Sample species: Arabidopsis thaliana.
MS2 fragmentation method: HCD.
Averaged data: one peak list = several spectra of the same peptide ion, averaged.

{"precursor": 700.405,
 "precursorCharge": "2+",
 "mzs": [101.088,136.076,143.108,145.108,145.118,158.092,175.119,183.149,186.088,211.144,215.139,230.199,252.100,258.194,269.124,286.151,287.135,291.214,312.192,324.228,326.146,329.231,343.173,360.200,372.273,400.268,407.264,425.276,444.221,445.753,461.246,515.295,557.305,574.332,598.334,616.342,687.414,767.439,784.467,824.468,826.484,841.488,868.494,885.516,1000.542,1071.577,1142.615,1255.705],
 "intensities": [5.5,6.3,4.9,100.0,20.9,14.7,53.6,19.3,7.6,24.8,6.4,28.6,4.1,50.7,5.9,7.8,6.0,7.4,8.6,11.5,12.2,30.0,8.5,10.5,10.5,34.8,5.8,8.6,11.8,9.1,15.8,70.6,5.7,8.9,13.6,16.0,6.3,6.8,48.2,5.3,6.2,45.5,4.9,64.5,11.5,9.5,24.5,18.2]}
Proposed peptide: [+144.1021]-LAADTPLLTGQR
Est. probability: 0.99
Runners-up: none close
Modified residues: an iTRAQ 4-plex tag on the N-terminus
Chemical formula: C58[13C]3H106N17[15N]O19
Calculated mass: 1398.7953 Da
Share of listed intensity explained: 84%
Source protein: V-type proton ATPase catalytic subunit A (VHA-A, O23654)
Species: Arabidopsis thaliana
Order not shown by the fragments: G10-Q11
Assigned peaks: cleaved tag = 145.108 | b4 = 515.295 | y8 = 885.516 | y1 = 175.119 | b1 = 258.194 | y7 = 784.467 | b3 = 400.268 | b2 = 329.231 | a1 = 230.199 | internal PL = 211.144 | y11 = 1142.615 | internal PL-28 = 183.149 | b5 = 616.342 | y4 = 461.246 | y1-17 = 158.092 | b5-18 = 598.334 | y4-17 = 444.221 | internal PLL = 324.228 | y9 = 1000.542 | a3 = 372.273 | y3 = 360.200 | y10 = 1071.577 | y5 = 574.332 | internal TPLL = 425.276 | internal TPL = 312.192 | y3-17 = 343.173 | y2-17 = 286.151 | internal GQ = 186.088 | y7-17 = 767.439 | internal LT = 215.139 | y6 = 687.414 | b7 = 826.484 | internal TGQ = 287.135 | internal TGQ-18 = 269.124 | y5-17 = 557.305 | y8-17 = 868.494